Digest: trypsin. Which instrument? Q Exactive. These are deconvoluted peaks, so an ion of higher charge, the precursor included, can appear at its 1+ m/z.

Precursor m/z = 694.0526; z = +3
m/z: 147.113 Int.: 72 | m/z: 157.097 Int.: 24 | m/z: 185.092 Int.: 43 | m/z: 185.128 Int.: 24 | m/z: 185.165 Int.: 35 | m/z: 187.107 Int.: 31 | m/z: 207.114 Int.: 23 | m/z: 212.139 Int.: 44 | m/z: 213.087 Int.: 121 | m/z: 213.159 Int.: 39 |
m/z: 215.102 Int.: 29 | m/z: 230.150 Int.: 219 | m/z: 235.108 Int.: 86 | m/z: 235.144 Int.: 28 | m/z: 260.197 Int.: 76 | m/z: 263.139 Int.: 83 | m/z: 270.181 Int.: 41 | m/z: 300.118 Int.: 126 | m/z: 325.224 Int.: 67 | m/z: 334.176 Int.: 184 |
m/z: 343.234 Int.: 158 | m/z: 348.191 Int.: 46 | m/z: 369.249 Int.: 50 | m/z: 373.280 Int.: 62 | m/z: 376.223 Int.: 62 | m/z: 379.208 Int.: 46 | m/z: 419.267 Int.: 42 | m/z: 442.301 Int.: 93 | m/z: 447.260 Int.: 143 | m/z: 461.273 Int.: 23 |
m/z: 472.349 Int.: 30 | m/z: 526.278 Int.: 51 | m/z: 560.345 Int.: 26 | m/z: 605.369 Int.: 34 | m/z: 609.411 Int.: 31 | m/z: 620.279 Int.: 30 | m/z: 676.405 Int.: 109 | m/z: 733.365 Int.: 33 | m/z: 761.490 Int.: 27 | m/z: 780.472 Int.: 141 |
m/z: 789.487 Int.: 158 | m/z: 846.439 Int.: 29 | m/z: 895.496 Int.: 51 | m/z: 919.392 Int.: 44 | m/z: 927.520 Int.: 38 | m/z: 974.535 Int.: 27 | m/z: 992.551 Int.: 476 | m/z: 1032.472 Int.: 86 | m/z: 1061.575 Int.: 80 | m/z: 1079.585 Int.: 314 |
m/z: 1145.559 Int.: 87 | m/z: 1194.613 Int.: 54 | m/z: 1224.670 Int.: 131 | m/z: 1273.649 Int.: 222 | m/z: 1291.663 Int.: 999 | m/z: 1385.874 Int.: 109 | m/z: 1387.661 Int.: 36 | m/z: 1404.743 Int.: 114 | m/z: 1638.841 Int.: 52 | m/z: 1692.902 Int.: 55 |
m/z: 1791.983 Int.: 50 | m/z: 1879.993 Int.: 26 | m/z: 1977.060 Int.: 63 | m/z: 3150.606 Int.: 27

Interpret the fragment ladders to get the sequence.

The precursor sits at m/z 694.0526 with charge 3+, so the neutral mass is 2079.136 Da.

y series, reading in from the C-terminus, initial value water plus a proton (19.018):
y1 147.113: +128.095 = K
y2 260.197: +113.084 = L/I
y3 373.280: +113.083 = L/I
y4 472.349: +99.069 = V
y5 609.411: +137.062 = H
y7 780.472: +171.061 = a gap, perhaps G + N
y8 895.496: +115.024 = D
y9 992.551: +97.055 = P
y10 1079.585: +87.034 = S
y11 1194.613: +115.028 = D
y12 1291.663: +97.050 = P
y13 1404.743: +113.080 = L/I
y15 1638.841: +234.098 = a gap, perhaps A + Y, or F + S, or H + P
Mass difference, last y ion to MH+: 441.30 = an unassigned stretch

Series: b; read from: N-terminus; start: a proton (1.007):
b2 230.150: +229.143 = a gap, perhaps K + T
b3 343.234: +113.084 = L/I
b4 442.301: +99.067 = V
b5 605.369: +163.068 = Y
b6 676.405: +71.036 = A
b7 789.487: +113.082 = L/I

Putting the steps together: (229.143 Da)LVYALPDSPD(171.061 Da)HVLLK. This is not a full sequence. Read L as L or I.

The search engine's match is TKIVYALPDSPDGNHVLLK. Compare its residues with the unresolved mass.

229.143: TK, 229.143 by calculation
171.061: GN, 171.064 by calculation
The whole peptide comes to 2079.136 Da, against 2079.136 measured.

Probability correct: 99%
Interpreted peaks:
147.11  y_1
157.10  internal SP-CO
185.09  internal SP
185.13  internal AL
185.17  internal IV-CO
207.11  internal YA-CO
212.14  b_2-H2O
213.09  internal PD
213.16  internal IV
230.15  b_2
235.11  internal YA
235.14  internal VY-CO
260.20  y_2
263.14  internal VY
300.12  internal PDS
325.22  b_3-H2O
334.18  internal VYA
343.23  b_3
348.19  internal YAL
373.28  y_3
376.22  internal IVY
442.30  b_4
447.26  internal IVYA
472.35  y_4
605.37  b_5
609.41  y_5
620.28  internal PDGNHV
676.41  b_6
761.49  a_7
780.47  y_7
789.49  b_7
895.50  y_8
974.54  y_9-H2O
992.55  y_9
1061.58  y_10-H2O
1079.59  y_10
1194.61  y_11
1273.65  y_12-H2O
1291.66  y_12
1404.74  y_13
1638.84  y_15